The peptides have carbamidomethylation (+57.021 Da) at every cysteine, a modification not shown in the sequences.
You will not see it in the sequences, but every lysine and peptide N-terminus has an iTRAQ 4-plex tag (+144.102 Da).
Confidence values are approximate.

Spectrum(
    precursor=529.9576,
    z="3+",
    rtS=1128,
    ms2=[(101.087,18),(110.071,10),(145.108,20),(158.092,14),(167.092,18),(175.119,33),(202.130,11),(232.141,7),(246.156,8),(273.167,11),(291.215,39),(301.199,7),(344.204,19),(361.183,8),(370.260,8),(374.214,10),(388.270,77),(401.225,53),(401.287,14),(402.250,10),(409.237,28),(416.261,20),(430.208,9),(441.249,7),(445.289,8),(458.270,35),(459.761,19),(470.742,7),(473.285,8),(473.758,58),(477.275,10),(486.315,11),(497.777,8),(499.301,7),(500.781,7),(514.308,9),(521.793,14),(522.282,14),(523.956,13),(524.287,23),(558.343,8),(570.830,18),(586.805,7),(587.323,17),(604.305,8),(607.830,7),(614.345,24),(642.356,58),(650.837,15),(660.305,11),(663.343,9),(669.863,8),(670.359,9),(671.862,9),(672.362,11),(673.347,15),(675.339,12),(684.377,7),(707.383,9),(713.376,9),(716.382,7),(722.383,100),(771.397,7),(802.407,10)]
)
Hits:
* SESPKEPEQLR: secure
Mass error: +0.1 ppm; Share of listed intensity explained: 37%; Precursor neutral mass: 1586.851 Da; Residues the ladder does not order: P4-K5
Identified fragments:
y1	175.119
y3	416.261
y5	642.356
y6	771.397
y8++	570.830
y9++	614.345
b1	232.141
b2	361.183
b5++	409.237
b6++	473.758
b7++	522.282
b8++	586.805
b9++	650.837
b10++	707.383
y1-NH3	158.092
y10-H2O++	669.863
b3-H2O	430.208
p-H2O+++	523.956
p-NH3+++	524.287
internal PKE	499.301
cleaved tag	145.108
y10-H2O++ iso1	670.359

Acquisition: The sample analysed here came from Homo sapiens. Experimental condition: material: brain vessel tissue; groups in itraq mix: control and three intracranial aneurysm subgroups (pooled). Proteins were subjected to digestion with trypsin. The fragmentation method was HCD, and the measurements were made on LTQ Orbitrap.